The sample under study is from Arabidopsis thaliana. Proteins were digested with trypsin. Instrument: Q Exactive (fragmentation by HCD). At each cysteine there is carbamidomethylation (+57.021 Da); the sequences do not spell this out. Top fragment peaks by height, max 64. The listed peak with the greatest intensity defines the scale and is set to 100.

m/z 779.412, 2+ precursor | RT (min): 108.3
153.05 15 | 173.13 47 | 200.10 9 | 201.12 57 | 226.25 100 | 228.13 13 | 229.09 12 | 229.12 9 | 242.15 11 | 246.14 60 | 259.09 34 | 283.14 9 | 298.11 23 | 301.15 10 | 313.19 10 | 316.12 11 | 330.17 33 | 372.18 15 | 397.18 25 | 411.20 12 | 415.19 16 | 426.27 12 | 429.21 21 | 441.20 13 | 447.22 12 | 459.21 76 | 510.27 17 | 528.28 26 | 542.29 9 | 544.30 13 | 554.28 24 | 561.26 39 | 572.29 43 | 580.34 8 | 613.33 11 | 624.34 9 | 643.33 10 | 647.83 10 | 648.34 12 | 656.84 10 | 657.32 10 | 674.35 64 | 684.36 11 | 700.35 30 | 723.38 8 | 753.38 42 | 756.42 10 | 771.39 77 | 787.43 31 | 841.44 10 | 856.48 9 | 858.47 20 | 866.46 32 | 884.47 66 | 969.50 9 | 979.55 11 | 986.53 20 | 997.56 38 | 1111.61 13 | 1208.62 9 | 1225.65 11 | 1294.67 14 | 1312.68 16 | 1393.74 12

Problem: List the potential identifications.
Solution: SLEEIQALLNNSVQ (confidence 99%)

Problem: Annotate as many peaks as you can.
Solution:
173.13  a2
200.10  internal QA
201.12  b2
228.13  y2-H2O
229.09  internal NN
229.12  y2-NH3
242.15  internal IQ
246.14  y2
259.09  internal EE
283.14  internal NSV-H2O
298.11  internal NNS-H2O
301.15  internal NSV
313.19  internal IQA
316.12  internal NNS
330.17  b3
372.18  internal LEE
415.19  internal NNSV
426.27  internal IQAL
429.21  y4-H2O
441.20  b4-H2O
447.22  y4
459.21  b4
544.30  a5
554.28  b5-H2O
561.26  y5
572.29  b5
657.32  y6-NH3
674.35  y6
700.35  b6
753.38  b7-H2O
771.39  b7
787.43  y7
841.44  y8-NH3
856.48  a8
858.47  y8
866.46  b8-H2O
884.47  b8
969.50  y9-NH3
979.55  b9-H2O
986.53  y9
997.56  b9
1111.61  b10
1208.62  b11-NH3
1225.65  b11
1294.67  b12-H2O
1312.68  b12
1393.74  b13-H2O

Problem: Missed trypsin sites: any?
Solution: No site was missed.

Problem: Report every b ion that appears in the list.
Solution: b2, b3, b4, b5, b6, b7, b8, b9, b10, b11 and b12.